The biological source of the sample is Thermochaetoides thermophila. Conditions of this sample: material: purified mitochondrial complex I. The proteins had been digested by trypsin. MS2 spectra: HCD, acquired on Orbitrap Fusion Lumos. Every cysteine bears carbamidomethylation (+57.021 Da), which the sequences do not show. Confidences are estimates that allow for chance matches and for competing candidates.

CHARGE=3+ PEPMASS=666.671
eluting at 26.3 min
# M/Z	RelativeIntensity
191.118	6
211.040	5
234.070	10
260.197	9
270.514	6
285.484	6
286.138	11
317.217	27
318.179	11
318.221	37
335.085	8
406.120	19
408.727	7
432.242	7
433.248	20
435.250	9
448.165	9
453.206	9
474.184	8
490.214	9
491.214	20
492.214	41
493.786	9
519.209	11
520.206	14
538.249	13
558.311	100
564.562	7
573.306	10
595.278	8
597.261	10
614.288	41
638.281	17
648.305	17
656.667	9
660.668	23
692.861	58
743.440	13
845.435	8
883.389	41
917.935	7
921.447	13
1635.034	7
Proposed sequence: RPSTGDGPDERSPLLTGSR
Assignment confidence: 0.90
Bonds covered: 5 of 18
Protein match: Voltage-gated chloride channel-like protein (CTHT_0070490, G0SHL8)
Order not shown by the fragments: P2-D6, G7-D9, R11-S12, P13-R19
Ions assigned:
558.311  y10++
692.861  y13++
614.288  b6
883.389  b9
660.668  precursor-H2O+++
921.447  y18++
743.440  y7
286.138  internal-PST
597.261  b6-NH3
493.786  y9++